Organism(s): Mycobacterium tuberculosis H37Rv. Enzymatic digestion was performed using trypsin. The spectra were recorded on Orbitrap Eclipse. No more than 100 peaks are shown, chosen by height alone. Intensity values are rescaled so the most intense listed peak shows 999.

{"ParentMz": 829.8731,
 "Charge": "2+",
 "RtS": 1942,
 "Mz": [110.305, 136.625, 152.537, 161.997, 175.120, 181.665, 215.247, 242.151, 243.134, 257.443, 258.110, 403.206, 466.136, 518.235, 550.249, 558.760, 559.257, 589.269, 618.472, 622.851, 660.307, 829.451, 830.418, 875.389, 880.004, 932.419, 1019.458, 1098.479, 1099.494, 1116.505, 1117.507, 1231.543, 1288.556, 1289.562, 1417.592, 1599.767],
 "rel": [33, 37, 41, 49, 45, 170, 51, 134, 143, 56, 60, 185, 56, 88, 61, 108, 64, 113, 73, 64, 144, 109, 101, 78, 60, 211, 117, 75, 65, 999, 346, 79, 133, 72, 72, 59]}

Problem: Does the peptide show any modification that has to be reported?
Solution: No, none to report.

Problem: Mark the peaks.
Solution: [(175.120, "y1"), (403.206, "y3"), (518.235, "y4"), (589.269, "y5"), (660.307, "y6"), (875.389, "y8"), (932.419, "y9"), (1019.458, "y10"), (1116.505, "y11"), (558.760, "y11++"), (1231.543, "y12"), (1288.556, "y13"), (1417.592, "y14"), (242.151, "b3"), (1098.479, "y11-H2O"), (550.249, "y11-NH3++"), (243.134, "int. LE"), (258.110, "int. AAD"), (559.257, "y11++ M+1"), (1117.507, "y11 M+1"), (1289.562, "y13 M+1")]

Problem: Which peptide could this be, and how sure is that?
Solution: GALEGDPSGSQAADNNR, 99%